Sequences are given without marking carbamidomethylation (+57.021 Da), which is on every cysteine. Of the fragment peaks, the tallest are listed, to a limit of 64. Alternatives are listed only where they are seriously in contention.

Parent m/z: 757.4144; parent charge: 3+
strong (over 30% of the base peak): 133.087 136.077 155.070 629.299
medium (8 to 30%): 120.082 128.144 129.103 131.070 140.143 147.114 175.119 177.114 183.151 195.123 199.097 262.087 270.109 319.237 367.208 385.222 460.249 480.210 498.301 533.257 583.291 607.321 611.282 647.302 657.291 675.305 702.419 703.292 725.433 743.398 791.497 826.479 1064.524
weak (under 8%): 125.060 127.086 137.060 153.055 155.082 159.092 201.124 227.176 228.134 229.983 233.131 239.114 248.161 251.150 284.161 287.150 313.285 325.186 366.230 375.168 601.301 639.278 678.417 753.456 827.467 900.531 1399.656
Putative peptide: LPGSPLILIASSGPSSSVFPTSR
Conf.: high
Mods: none
Elemental formula: C102H168N26O32
Calculated mass: 2269.2318 Da
Mass error: -4.6 ppm
Matched intensity: 11%
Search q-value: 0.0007
Protein: KAT8 regulatory NSL complex subunit 3 (KANSL3, Q9P2N6)
Residues: 268-290
What each peak is: 120.082 Imm-F, 175.119 y1, 183.151 a2, 460.249 y4, 607.321 y5, 678.417 b7, 791.497 b8, 1064.524 y10

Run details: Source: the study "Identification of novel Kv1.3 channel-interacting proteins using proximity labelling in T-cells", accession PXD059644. The sample was sourced from Homo sapiens. Peptides were generated by digestion with trypsin. Analysis was carried out on Q Exactive. Fragment m/z values are singly charged equivalents where a charge could be assigned, and as recorded otherwise.